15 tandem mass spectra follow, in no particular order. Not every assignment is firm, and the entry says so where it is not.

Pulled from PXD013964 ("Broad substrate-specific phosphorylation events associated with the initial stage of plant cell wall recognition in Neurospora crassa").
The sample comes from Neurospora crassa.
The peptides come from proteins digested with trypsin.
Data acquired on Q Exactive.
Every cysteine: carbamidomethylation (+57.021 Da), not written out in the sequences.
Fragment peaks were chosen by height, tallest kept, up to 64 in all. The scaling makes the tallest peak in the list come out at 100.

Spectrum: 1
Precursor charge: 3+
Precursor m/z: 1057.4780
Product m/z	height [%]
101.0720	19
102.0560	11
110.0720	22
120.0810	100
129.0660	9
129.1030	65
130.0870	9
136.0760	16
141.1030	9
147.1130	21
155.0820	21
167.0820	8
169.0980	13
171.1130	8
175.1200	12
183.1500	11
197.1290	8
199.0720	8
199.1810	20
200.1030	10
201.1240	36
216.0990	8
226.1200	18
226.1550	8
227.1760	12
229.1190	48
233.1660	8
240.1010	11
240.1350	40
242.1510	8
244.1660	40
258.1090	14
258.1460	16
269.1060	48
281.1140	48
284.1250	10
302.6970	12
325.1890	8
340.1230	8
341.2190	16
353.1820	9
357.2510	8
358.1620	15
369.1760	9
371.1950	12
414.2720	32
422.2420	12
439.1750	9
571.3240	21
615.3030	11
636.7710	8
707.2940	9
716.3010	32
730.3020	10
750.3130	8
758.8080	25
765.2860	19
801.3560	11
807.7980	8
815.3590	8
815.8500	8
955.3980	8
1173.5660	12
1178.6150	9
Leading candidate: MHTS[Phospho]PPHSSSSSLSTVDTANDSFTTVGPLK isolated at M+2 (very weak) or MHTSPPHSSSSSLSTVDT[Phospho]ANDSFTTVGPLK isolated at M+2 (very weak) or MHT[Phospho]SPPHSSSSSLSTVDTANDSFTTVGPLK isolated at M+2 (very weak)
These differ only in where the modification sits.
Assignments, taking the likeliest candidate:
imm. H 110.0720
imm. F 120.0810
y1-H2O 129.1030
y1-NH3 130.0870
y1 147.1130
int(TVG-H2O) 240.1350
int(TVG) 258.1460
b2 269.1060
y3 357.2510
y4 414.2720
b4-H3PO4 439.1750
y11 1178.6150

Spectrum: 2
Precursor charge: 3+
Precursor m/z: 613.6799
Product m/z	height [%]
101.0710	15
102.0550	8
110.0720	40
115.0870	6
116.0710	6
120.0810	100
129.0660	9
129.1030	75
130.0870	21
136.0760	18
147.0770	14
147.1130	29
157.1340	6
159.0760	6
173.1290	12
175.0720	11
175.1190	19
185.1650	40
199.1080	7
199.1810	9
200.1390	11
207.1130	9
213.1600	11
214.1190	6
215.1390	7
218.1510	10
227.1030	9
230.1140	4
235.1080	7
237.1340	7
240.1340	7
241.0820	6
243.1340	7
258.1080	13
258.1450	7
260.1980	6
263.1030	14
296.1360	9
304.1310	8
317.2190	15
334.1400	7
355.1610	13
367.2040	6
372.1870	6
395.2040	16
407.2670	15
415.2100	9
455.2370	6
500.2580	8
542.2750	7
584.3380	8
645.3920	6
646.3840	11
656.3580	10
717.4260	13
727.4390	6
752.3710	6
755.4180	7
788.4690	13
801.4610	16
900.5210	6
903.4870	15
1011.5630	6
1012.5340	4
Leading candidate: IVKENPEQVSAHVFLK isolated at M+1 (strong)
Assignments:
imm. Q 101.0710
imm. E 102.0550
imm. H 110.0720
imm. F 120.0810
y1-H2O 129.1030
y1-NH3 130.0870
y1 147.1130
a2 185.1650
b2 213.1600
int(VSA-H2O) 240.1340
int(VSA) 258.1450
y2 260.1980
int(SAH) 296.1360
int(PEQ) 355.1610
int(KEN) 372.1870
int(VSAH) 395.2040
y3 407.2670
int(AHVF) 455.2370
b5 584.3380
y7 801.4610
y8 900.5210
y9-NH3 1011.5630

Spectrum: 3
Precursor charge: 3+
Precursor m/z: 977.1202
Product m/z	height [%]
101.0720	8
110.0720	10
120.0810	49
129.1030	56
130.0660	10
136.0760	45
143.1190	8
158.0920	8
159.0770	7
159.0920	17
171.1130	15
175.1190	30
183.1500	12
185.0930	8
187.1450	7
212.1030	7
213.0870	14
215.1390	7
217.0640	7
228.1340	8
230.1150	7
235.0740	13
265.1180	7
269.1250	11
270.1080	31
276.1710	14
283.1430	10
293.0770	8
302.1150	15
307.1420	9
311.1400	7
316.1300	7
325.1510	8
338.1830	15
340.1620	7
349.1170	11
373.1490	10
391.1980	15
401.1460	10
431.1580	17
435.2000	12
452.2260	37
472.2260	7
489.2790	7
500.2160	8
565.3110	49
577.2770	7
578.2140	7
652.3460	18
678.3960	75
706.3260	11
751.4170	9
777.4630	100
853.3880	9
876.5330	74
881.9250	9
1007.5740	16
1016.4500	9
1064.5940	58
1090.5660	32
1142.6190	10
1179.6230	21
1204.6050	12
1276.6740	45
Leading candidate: FKDWEFYTGESM[Oxidation]NPDGMVVLLNYR isolated at M+2 (strong)
Assignments:
imm. F 120.0810
imm. Y 136.0760
y1-NH3 158.0920
int(TG) 159.0770
imm. W 159.0920
y1 175.1190
int(PD-CO) 185.0930
int(NP) 212.1030
int(PD) 213.0870
int(SM[Oxidation]-H2O) 217.0640
int(LN) 228.1340
int(SM[Oxidation]) 235.0740
int(YT) 265.1180
int(PDG) 270.1080
b2 276.1710
int(FY-CO) 283.1430
int(DW) 302.1150
int(FY) 311.1400
int(WE) 316.1300
y2 338.1830
int(SM[Oxidation]N) 349.1170
b3 391.1980
int(DWE) 431.1580
y3-NH3 435.2000
y3 452.2260
b7-NH3²⁺ 500.2160
y4 565.3110
b4 577.2770
y5 678.3960
b5 706.3260
y6 777.4630
b6 853.3880
y7 876.5330
y8 1007.5740
b7 1016.4500
y9 1064.5940
y10 1179.6230
y11 1276.6740

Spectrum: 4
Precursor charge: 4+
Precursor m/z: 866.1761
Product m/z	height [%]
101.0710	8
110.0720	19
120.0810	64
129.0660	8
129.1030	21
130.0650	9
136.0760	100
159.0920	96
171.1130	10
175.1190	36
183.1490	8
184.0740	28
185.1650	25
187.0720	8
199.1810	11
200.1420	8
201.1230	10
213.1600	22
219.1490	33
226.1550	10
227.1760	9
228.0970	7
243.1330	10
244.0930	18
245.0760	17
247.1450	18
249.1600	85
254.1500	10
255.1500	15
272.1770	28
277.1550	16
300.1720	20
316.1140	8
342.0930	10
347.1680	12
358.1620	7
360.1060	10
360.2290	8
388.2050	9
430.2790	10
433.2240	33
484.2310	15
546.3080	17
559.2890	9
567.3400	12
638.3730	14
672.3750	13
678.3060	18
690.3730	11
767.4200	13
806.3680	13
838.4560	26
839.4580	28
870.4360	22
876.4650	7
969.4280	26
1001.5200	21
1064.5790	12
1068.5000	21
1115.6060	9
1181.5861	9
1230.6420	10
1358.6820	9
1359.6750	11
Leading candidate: FVWLLGADEFNEADIPKDAFIVYQGHHGDR isolated at M+2 (moderate) or FVWLLGADEFN[Deamidated]EADIPKDAFIVYQGHHGDR isolated at M+1 (very weak)
Deamidation and a 13C precursor both add about 1 Da.
Assignments, taking the likeliest candidate:
imm. Q 101.0710
imm. H 110.0720
imm. F 120.0810
int(GA) 129.0660
imm. Y 136.0760
imm. W 159.0920
int(LG) 171.1130
y1 175.1190
int(IV-CO) 185.1650
int(AD) 187.0720
int(LL-CO) 199.1810
int(IV) 213.1600
a2 219.1490
int(PK) 226.1550
int(LL) 227.1760
int(NE) 244.0930
int(DE) 245.0760
b2 247.1450
int(WL-CO) 272.1770
int(WL) 300.1720
int(ADE) 316.1140
y3 347.1680
int(FIV) 360.2290
b3 433.2240
y4 484.2310
b4 546.3080
int(PKDAF) 559.2890
int(PKDAFI) 672.3750
y6 678.3060
y7 806.3680
y15²⁺ 870.4360
y8 969.4280
y9 1068.5000
y10 1181.5861

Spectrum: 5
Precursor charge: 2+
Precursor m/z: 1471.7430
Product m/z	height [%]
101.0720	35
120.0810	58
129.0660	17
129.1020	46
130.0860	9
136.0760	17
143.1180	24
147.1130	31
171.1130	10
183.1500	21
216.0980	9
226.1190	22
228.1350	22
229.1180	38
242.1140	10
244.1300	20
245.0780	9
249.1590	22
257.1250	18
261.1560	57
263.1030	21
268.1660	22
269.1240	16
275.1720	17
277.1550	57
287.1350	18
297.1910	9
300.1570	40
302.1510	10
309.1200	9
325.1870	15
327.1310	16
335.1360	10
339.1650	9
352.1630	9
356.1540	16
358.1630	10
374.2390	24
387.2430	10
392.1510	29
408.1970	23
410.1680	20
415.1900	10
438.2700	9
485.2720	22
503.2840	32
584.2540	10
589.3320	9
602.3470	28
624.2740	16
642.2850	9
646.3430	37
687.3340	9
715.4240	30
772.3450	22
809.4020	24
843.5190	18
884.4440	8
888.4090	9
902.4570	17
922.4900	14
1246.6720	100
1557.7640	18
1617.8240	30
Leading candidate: GAQGTTGSQATFLELFEGDADKIVELNK isolated at M+3 (strong)
Assignments:
a2 101.0720
imm. F 120.0810
b2 129.0660
y1-H2O 129.1020
y1-NH3 130.0860
y1 147.1130
y2-NH3 244.1300
b3 257.1250
y2 261.1560
int(QGT-H2O) 269.1240
int(QGT) 287.1350
y3 374.2390
b5 415.1900
y4-H2O 485.2720
y4 503.2840
y5 602.3470
b8-H2O 642.2850
y6 715.4240
y7 843.5190

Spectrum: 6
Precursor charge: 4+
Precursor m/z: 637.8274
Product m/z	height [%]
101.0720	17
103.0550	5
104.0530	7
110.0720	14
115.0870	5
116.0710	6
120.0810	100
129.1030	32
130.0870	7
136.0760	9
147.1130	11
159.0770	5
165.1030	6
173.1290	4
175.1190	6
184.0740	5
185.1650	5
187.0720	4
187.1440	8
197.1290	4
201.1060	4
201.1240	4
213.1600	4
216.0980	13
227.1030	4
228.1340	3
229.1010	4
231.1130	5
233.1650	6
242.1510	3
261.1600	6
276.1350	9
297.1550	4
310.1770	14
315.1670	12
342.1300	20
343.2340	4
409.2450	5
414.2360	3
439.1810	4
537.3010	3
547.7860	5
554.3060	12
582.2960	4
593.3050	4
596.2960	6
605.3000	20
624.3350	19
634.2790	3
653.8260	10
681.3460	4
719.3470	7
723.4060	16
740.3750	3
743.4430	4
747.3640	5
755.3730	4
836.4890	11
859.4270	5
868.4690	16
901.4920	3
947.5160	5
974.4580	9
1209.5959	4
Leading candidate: KFAQE[Methyl]HLPEDPMFQLVSQVYK (strong)
Assignments:
imm. Q 101.0720
imm. M 104.0530
imm. H 110.0720
imm. F 120.0810
y1-H2O 129.1030
y1-NH3 130.0870
imm. Y 136.0760
y1 147.1130
b3-H2O²⁺ 165.1030
int(LV-CO) 185.1650
int(PM-CO) 201.1060
int(LV) 213.1600
int(SQ) 216.0980
int(PE) 227.1030
int(QV) 228.1340
int(PM) 229.1010
int(QL) 242.1510
int(FQ) 276.1350
int(VSQ-H2O) 297.1550
y2 310.1770
int(VSQ) 315.1670
int(PED) 342.1300
y3 409.2450
int(VSQV) 414.2360
int(PEDP) 439.1810
y4 537.3010
b9²⁺ 547.7860
b10-H2O²⁺ 596.2960
b10²⁺ 605.3000
y5 624.3350
b11²⁺ 653.8260
b12²⁺ 719.3470
y6 723.4060
y7 836.4890
b7 868.4690
b8-H2O 947.5160
b10 1209.5959

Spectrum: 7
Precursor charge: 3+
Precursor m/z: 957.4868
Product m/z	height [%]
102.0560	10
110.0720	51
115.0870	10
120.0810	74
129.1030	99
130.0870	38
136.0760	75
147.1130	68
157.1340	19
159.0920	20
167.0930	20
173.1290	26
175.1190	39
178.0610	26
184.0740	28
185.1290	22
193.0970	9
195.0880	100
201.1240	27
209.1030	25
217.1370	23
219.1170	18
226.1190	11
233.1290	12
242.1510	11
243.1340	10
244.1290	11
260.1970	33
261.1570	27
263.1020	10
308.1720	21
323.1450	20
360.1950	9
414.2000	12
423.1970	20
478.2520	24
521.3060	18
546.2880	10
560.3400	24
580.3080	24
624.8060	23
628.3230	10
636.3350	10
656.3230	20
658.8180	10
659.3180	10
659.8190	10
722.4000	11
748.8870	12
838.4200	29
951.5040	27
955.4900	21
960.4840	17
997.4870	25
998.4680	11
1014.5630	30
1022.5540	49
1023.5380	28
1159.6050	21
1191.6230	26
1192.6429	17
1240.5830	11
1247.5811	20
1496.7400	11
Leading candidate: GHLDGFRVDKDGNIWHALYDGGSVIK isolated at M+1 (strong)
Assignments:
imm. H 110.0720
imm. F 120.0810
y1-H2O 129.1030
y1-NH3 130.0870
imm. Y 136.0760
y1 147.1130
int(AL-CO) 157.1340
imm. W 159.0920
a2 167.0930
int(AL) 185.1290
b2 195.0880
int(HA) 209.1030
int(DK) 244.1290
y2 260.1970
b3 308.1720
b4 423.1970
y6 560.3400
y11²⁺ 580.3080
y8 838.4200
y9 951.5040
b9 997.4870
y10 1022.5540
y11 1159.6050
b23-NH3²⁺ 1247.5811

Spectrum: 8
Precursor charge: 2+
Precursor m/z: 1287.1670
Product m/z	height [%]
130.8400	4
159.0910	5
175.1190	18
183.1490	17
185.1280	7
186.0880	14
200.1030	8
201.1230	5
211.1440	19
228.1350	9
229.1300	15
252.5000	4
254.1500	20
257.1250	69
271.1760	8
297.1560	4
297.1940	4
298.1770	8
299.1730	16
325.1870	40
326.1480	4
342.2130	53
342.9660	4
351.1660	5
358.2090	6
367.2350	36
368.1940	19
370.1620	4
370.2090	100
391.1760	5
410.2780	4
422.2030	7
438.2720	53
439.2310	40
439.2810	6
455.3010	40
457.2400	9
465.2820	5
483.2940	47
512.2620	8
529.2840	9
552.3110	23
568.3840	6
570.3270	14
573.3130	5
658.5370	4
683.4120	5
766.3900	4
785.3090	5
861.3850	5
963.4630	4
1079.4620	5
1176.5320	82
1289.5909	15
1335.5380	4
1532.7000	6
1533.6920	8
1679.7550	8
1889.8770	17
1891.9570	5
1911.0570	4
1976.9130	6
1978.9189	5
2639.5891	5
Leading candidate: LGGAAILSPIFGWLPSMMNSPAWR isolated at M+1 (very strong)
Assignments:
imm. W 159.0910
y1 175.1190
int(GGA) 186.0880
int(GAA) 200.1030
b3 228.1350
int(GGAA) 257.1250
a4 271.1760
int(LSP) 298.1770
b4 299.1730
a5 342.2130
b5 370.2090
int(FGW) 391.1760
a6 455.3010
b6-H2O 465.2820
b6 483.2940
y4-NH3 512.2620
y4 529.2840
b8 683.4120
y9 1079.4620
y10 1176.5320
y11 1289.5909
y13 1532.7000
y13+i 1533.6920
y14 1679.7550
y17 1976.9130

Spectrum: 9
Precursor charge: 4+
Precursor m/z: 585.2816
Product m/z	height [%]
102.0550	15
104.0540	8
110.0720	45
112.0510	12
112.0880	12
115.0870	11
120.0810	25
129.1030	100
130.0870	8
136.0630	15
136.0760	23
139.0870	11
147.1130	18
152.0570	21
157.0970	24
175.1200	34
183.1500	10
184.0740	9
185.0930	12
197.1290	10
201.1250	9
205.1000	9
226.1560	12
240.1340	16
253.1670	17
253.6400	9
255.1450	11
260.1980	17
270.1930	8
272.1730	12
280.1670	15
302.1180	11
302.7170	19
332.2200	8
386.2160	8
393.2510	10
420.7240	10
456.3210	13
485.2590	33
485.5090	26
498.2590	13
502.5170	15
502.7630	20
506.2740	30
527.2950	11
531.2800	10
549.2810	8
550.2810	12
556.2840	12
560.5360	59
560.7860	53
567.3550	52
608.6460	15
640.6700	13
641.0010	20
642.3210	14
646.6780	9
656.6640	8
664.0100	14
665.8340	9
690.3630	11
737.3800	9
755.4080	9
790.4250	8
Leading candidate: TMS[Phospho]PPTRRPGDRDQLYNPR isolated at M+1 (moderate) or T[Phospho]MSPPTRRPGDRDQLYNPR isolated at M+1 (very weak)
These differ only in where the modification sits.
Assignments, taking the likeliest candidate:
imm. M 104.0540
imm. R-NH3 112.0880
imm. Y 136.0760
y1 175.1200
a2 205.1000
y2-NH3 255.1450
y2 272.1730
b3-H3PO4 302.1180
y3 386.2160
y16⁴⁺ 485.2590
y16⁴⁺+i 485.5090
y8²⁺ 531.2800
y4 549.2810
y4+i 550.2810
parent-H3PO4⁴⁺ 560.5360
parent-H3PO4⁴⁺+i 560.7860
y16³⁺ 646.6780
y11²⁺ 665.8340
y6 790.4250

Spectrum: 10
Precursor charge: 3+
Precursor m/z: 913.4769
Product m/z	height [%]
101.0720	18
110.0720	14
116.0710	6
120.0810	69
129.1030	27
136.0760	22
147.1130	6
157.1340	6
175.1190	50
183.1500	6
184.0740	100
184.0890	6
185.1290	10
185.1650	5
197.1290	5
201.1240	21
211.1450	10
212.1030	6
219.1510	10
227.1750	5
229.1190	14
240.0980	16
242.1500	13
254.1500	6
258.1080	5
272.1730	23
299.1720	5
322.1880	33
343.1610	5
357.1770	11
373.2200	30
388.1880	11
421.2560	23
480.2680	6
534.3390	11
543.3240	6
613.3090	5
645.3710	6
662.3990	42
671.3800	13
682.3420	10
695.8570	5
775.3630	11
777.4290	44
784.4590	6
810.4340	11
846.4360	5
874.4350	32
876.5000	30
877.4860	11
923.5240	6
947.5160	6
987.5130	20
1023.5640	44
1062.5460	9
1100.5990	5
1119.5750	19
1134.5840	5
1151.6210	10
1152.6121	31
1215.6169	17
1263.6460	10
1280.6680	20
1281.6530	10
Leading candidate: KLGAEEM[Oxidation]VILDLQQEFVDQIVFR isolated at M+2 (moderate) or KLGAEEM[Oxidation]VILDLQ[Deamidated]QEFVDQIVFR isolated at M+1 (very weak)
Deamidation and a 13C precursor both add about 1 Da.
Assignments, taking the likeliest candidate:
imm. Q 101.0720
imm. F 120.0810
y1 175.1190
int(LD-CO) 201.1240
int(IL) 227.1750
int(LD) 229.1190
int(QE-H2O) 240.0980
int(LQ) 242.1500
int(QE) 258.1080
y2 322.1880
int(VDQ) 343.1610
int(DLQ) 357.1770
b7²⁺ 388.1880
y3 421.2560
y4 534.3390
y5-NH3 645.3710
y5 662.3990
y11-H2O²⁺ 695.8570
b7 775.3630
y6 777.4290
b8-CH4SO 810.4340
a8 846.4360
b8 874.4350
y7 876.5000
b9-CH4SO 923.5240
b9 987.5130
y8 1023.5640
b10 1100.5990
y18²⁺ 1119.5750
y9-H2O 1134.5840
y9 1152.6121
b11 1215.6169
y10-NH3 1263.6460
y10 1280.6680
b22²⁺ 1281.6530

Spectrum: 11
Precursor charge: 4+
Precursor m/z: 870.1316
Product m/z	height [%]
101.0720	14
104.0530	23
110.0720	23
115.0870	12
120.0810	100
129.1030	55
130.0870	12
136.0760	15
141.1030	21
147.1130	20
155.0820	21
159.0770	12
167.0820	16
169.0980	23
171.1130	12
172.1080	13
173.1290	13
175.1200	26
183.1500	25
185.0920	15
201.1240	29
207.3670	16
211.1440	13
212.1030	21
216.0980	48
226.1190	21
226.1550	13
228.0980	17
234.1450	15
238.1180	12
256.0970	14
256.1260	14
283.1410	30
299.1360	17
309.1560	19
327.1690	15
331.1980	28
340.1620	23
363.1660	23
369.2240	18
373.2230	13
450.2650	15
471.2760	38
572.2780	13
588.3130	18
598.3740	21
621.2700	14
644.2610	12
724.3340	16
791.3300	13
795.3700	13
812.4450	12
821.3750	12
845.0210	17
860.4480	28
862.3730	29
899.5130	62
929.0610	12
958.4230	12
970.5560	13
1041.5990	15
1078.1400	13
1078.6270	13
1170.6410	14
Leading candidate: RGEDGEFAPS[Phospho]SANPS[Phospho]KPTSEAGSDPKDKPAASK isolated at M+2 (very weak) or RGEDGEFAPS[Phospho]S[Phospho]ANPSKPTSEAGSDPKDKPAASK isolated at M+2 (very weak) or RGEDGEFAPSS[Phospho]ANPS[Phospho]KPTSEAGSDPKDKPAASK isolated at M+2 (very weak) or RGEDGEFAPS[Phospho]SANPSKPTS[Phospho]EAGSDPKDKPAASK isolated at M+2 (very weak)
These differ only in where the modification sits.
Assignments, taking the likeliest candidate:
imm. F 120.0810
y1-H2O 129.1030
y1-NH3 130.0870
y1 147.1130
y6³⁺ 201.1240
int(AGS) 216.0980
y2 234.1450
int(ANP) 283.1410
int(PAAS) 327.1690
y9²⁺ 471.2760
b6 644.2610
b7 791.3300
b8 862.3730

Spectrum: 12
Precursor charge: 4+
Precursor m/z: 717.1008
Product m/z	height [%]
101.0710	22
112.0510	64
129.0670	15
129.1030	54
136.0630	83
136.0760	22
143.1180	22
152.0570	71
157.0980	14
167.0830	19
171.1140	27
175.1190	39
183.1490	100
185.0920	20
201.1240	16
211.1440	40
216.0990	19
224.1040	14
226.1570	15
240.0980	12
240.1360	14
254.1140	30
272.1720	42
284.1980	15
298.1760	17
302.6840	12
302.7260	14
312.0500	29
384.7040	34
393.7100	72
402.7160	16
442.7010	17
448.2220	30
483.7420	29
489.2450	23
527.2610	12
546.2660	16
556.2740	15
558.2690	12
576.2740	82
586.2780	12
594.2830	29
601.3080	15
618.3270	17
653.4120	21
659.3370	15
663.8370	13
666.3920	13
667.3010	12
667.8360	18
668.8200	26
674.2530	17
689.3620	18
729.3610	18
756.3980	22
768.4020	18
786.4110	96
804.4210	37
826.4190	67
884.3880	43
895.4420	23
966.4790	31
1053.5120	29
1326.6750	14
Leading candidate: KPLAQQQETSQSPSSVAGGVPLSGT[Phospho]SSR isolated at M+1 (weak) or KPLAQQQETSQSPSSVAGGVPLSGTS[Phospho]SR isolated at M+1 (very weak) or KPLAQQQETSQSPSSVAGGVPLSGTSS[Phospho]R isolated at M+1 (very weak) or KPLAQQQETSQSPSSVAGGVPLS[Phospho]GTSSR isolated at M+1 (very weak)
These differ only in where the modification sits.
Assignments, taking the likeliest candidate:
imm. Q 101.0710
y1 175.1190
b2 226.1570
int(PLS) 298.1760
y8-H3PO4²⁺ 393.7100
y8²⁺ 442.7010
y5-H3PO4 489.2450
y6-H3PO4 576.2740
b12²⁺ 663.8370
b6 666.3920
y14-H2O²⁺ 668.8200
y6 674.2530
y7-H3PO4 689.3620
y8-H3PO4 786.4110
y8 884.3880
b12 1326.6750

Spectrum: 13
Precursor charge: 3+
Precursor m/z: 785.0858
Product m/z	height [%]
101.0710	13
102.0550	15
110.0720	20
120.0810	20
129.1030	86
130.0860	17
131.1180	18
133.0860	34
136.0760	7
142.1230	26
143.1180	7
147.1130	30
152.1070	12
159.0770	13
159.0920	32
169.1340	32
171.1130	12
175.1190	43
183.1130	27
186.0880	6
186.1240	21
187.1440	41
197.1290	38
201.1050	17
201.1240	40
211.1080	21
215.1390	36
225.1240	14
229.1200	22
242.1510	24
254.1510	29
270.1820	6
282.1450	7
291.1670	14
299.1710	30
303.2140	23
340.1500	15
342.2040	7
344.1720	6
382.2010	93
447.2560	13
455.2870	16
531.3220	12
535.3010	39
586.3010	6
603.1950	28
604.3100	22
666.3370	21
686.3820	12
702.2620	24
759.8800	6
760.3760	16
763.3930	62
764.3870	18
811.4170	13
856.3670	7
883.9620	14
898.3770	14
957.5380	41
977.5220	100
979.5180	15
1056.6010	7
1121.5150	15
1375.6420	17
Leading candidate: LTGAGWGGCSVHLVPADKVSNVK isolated at M+1 (strong)
Assignments:
imm. H 110.0720
y1-H2O 129.1030
y1-NH3 130.0860
y1 147.1130
imm. W 159.0920
int(GAG) 186.0880
a2 187.1440
b2-H2O 197.1290
b2 215.1390
b3-H2O 254.1510
y4 447.2560
b6 586.3010
y17²⁺ 883.9620
y9 957.5380
y10 1056.6010

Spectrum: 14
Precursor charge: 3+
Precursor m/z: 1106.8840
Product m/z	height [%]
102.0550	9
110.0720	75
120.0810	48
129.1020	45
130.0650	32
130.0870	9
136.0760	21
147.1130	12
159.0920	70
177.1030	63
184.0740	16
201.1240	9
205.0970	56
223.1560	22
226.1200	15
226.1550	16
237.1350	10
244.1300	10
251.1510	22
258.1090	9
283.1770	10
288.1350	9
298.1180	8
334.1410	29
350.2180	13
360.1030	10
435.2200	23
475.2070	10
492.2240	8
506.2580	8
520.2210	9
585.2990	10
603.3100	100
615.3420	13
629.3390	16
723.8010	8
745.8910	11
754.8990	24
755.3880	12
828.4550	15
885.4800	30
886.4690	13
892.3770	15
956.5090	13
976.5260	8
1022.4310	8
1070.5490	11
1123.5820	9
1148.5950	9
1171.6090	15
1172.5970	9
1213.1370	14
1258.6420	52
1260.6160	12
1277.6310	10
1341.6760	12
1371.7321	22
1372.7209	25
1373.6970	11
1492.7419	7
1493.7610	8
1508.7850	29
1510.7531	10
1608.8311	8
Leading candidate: GFEWDKEESWTSLLVHLSTNAGPKPAGGSSK isolated at M+3 (very strong)
Assignments:
imm. E 102.0550
imm. H 110.0720
imm. F 120.0810
y1-H2O 129.1020
y1-NH3 130.0870
y1 147.1130
imm. W 159.0920
a2 177.1030
int(SL) 201.1240
b2 205.0970
int(HL-CO) 223.1560
int(AGP) 226.1200
int(PK) 226.1550
int(VH) 237.1350
int(DK) 244.1300
int(HL) 251.1510
int(GPK) 283.1770
int(WT) 288.1350
b3 334.1410
int(LVH) 350.2180
y5 435.2200
a4 492.2240
y6 506.2580
b4 520.2210
y7-H2O 585.2990
y7 603.3100
y16-H2O²⁺ 745.8910
y16²⁺ 754.8990
y9 828.4550
y10 885.4800
b7 892.3770
y11 956.5090
y12 1070.5490
y13 1171.6090
y14 1258.6420
y15 1371.7321
y16 1508.7850

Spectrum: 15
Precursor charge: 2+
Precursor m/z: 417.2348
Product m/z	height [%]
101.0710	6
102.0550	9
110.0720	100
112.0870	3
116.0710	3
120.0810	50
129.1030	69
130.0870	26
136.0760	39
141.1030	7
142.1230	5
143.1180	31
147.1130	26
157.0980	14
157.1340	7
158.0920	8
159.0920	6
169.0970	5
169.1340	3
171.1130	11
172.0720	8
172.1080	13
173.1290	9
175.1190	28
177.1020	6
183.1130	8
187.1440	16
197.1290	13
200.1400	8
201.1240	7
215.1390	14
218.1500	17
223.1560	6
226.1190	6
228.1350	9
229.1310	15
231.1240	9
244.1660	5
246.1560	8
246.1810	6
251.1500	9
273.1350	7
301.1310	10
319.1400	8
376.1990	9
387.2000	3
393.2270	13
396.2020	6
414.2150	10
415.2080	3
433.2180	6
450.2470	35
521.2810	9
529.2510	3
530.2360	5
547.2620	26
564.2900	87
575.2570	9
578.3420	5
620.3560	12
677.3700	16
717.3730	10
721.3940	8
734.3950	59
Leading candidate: VGINGFGR[Methyl] (very weak)
Assignments:
imm. F 120.0810
a2 129.1030
int(GI-CO) 143.1180
b2 157.0980
int(GI) 171.1130
int(NG) 172.0720
y1-NH3 172.1080
int(IN-CO) 200.1400
int(IN) 228.1350
y2-NH3 229.1310
y2 246.1560
int(NGF) 319.1400
y3-NH3 376.1990
y3 393.2270
y4-NH3 433.2180
y4 450.2470
y5-NH3 547.2620
y5 564.2900
y6 677.3700
y7-NH3 717.3730
y7 734.3950